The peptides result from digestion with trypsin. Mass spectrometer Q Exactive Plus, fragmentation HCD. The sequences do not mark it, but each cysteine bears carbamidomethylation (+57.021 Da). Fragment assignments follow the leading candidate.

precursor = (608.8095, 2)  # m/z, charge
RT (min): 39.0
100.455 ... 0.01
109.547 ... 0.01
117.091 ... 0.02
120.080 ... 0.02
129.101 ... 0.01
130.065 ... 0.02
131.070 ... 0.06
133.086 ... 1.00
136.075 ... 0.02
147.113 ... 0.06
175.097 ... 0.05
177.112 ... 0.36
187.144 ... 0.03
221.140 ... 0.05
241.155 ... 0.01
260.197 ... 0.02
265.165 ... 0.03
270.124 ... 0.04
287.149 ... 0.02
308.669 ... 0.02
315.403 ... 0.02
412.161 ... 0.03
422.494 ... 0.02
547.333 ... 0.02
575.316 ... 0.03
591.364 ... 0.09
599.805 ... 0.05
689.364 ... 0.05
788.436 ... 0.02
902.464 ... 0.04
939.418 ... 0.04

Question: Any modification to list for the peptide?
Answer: No, none to report.

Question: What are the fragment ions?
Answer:
y1	147.113
y2	260.197
y4	575.316
y5	689.364
y6	788.436
y7	902.464
y1-H2O	129.101
b3-NH3	412.161
b7-H2O	939.418
a2	287.149
parent-H2O^2	599.805

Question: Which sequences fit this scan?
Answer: QWNVNWEIK (0.99)

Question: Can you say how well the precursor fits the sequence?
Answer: We calculate m/z 608.8091, so the error is +0.6 ppm.

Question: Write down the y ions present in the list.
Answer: y1, y2, y4, y5, y6 and y7.

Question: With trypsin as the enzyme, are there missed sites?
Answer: There are none.

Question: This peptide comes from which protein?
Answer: Fermitin family homolog 2 (FERMT2, Q96AC1), residues 614 to 622.